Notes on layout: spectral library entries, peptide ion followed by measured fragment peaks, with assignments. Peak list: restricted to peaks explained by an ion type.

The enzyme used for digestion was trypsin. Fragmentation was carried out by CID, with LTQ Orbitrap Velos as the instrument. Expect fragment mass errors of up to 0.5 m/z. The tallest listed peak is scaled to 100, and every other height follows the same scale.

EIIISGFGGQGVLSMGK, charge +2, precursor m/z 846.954
335.10   8 "y3"
338.14   8 "b3-H2O"
356.20   13 "b3"
422.15   30 "y4"
469.27   9 "b4"
535.24   32 "y5"
669.39   30 "y14++"
691.37   32 "y7"
725.79   33 "y15++"
732.39   12 "a7"
760.42   25 "b7"
782.36   10 "y16++"
819.44   21 "y8"
874.52   8 "b9"
876.36   25 "y9"
933.41   100 "y10"
934.40   19 "y10 13C"
1002.53   13 "b10"
1080.45   32 "y11"
1081.38   12 "y11 13C"
1137.53   92 "y12"
1138.58   26 "y12 13C"
1158.52   28 "b12"
1224.50   96 "y13"
1225.57   30 "y13 13C"
1271.59   32 "b13"
1337.63   31 "y14"
1338.64   10 "y14 13C"
1358.71   13 "b14"
1450.65   8 "y15"
1489.61   17 "b15"
1490.69   10 "b15 13C"
Confidence: secure, 99%